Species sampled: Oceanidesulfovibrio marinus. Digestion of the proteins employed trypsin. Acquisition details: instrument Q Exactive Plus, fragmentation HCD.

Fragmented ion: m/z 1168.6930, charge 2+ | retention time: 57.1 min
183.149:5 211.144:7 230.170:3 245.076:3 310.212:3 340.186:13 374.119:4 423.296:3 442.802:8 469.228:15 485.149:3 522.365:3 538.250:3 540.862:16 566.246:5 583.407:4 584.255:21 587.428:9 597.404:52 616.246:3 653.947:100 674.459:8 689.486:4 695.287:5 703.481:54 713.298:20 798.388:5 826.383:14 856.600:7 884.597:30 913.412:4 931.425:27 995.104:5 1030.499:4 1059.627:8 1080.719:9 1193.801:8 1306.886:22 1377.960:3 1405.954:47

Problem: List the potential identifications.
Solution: [TMT6plex]-K[TMT6plex]SPIPVLLVPLEEDELS - near certain, 99%

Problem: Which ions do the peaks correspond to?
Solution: 183.149 internal-PI-CO; 211.144 internal-PI; 230.170 intact tag; 245.076 internal-ED; 310.212 internal-IPV; 340.186 internal-PLE; 374.119 internal-EED; 423.296 internal-IPVL; 469.228 internal-PLEE; 522.365 internal-PVLLV; 584.255 internal-PLEED; 587.428 b1; 653.947 b8++; 674.459 b2; 703.481 b9++; 713.298 internal-PLEEDE; 856.600 a4; 884.597 b4; 913.412 y8-H2O; 931.425 y8; 995.104 b14++; 1030.499 y9; 1059.627 b15++; 1080.719 b6; 1193.801 b7; 1306.886 b8; 1377.960 a9; 1405.954 b9

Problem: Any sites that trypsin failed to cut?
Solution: Cleavage did not occur after K1; the total is 1.

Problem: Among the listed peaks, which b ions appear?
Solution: b1, b2, b4, b6, b7, b8, b9, b14 and b15.

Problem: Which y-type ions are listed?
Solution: y8 and y9.